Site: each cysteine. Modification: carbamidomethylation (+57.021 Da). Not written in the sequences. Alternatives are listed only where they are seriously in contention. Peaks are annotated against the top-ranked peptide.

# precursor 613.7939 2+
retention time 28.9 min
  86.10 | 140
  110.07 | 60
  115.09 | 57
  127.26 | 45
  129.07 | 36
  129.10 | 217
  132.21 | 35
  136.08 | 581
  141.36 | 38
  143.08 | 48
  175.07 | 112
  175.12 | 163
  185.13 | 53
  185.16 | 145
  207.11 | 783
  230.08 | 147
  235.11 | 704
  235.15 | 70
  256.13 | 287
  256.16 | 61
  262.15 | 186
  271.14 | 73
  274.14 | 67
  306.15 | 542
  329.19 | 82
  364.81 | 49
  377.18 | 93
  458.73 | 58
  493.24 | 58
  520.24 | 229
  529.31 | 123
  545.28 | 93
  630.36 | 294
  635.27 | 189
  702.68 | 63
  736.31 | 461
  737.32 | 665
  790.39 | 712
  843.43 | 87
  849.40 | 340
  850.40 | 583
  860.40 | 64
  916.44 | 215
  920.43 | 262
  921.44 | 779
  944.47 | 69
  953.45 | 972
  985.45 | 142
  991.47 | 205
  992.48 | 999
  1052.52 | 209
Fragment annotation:
| m/z | ion |
|---|---|
| 136.08 | imm. Y |
| 175.07 | b2 |
| 175.12 | y1 |
| 256.13 | b3-H2O |
| 274.14 | b3 |
| 329.19 | y3 |
| 529.31 | y5 |
| 630.36 | y6 |
| 790.39 | y7 |
| 953.45 | y8 |
| 1052.52 | y9 |
First choice: SSVYCTTVGPR
How sure: 0.99
Elemental formula: C51H83N15O18S | Monoisotopic mass: 1225.5761 Da | Matched intensity: 28% | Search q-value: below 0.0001 | Order not shown by the fragments: T7-V8, G9-P10

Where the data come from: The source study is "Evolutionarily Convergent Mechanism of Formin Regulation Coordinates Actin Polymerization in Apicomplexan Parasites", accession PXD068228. The sample was taken from Toxoplasma gondii ME49. Experimental condition: strain: ME49; extract: in-gel tryptic digest. Proteins were cut into peptides with trypsin. Instrument for these spectra: Orbitrap Eclipse.